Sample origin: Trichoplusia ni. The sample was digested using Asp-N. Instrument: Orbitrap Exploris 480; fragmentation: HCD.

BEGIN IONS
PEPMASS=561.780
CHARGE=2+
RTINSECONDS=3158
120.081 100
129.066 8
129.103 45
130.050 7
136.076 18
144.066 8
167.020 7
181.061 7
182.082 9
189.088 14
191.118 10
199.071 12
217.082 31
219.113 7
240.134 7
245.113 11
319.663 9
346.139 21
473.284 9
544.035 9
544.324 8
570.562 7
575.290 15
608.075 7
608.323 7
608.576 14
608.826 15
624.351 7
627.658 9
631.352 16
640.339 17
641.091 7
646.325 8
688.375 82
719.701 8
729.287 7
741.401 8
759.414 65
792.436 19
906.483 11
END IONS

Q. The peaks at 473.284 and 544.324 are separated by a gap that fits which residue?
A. A residue mass of 71.037, that of alanine (A), matches the observed gap of 71.040.

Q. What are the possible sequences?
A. DTFAGSAANRI (prob. 0.99)

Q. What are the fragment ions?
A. 473.284 -> y4, 544.324 -> y5, 631.352 -> y6, 688.375 -> y7, 759.414 -> y8, 906.483 -> y9, 217.082 -> b2, 741.401 -> y8-H2O, 199.071 -> b2-H2O, 346.139 -> b3-H2O, 189.088 -> a2, 129.066 -> int(AG), 191.118 -> int(FA-CO), 219.113 -> int(FA), 120.081 -> immonium F